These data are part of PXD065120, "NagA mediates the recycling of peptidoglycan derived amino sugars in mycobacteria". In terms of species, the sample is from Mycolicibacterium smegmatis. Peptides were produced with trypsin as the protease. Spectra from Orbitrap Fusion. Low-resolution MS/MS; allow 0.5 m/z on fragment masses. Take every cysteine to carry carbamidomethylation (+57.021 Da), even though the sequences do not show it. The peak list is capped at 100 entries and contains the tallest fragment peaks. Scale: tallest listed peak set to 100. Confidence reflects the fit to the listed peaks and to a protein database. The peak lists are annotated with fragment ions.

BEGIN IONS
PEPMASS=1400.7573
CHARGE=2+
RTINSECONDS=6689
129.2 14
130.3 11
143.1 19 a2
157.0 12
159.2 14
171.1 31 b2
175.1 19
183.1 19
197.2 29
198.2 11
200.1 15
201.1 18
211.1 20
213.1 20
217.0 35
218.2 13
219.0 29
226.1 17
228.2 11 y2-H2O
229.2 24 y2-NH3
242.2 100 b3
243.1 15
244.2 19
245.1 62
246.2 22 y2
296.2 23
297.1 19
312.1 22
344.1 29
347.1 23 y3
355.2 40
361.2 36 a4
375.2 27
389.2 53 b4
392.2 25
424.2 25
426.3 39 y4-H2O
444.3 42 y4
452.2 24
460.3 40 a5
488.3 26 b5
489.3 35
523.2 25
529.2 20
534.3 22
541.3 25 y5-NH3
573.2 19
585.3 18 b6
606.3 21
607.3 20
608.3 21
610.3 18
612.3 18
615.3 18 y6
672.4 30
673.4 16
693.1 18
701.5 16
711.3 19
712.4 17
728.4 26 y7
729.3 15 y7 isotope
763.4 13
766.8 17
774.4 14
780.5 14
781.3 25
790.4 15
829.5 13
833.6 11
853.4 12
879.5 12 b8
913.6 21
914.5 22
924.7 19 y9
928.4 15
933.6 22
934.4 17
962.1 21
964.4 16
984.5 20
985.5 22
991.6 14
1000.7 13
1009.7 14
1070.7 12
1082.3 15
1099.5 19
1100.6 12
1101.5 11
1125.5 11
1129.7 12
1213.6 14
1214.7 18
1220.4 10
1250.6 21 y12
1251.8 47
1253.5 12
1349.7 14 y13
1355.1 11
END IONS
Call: GIAFVPFFPLGSAFVPDNPVLGNPTVK
Match probability: 99%
Calculated mass: 2799.5000 Da | Precursor error: +0.0 ppm | Cleavages seen: 14 of 26 | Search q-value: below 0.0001 | Protein match: Oxidoreductase YdbC (MSMEG_2475, A0QV76) | Residues: 204-230 | Organism: Mycolicibacterium smegmatis | Measured neutral mass: 2799.500 Da | Residues the ladder does not order: G1-I2, P9-F14, P16-N18, P19-V20, G22-N23, V26-K27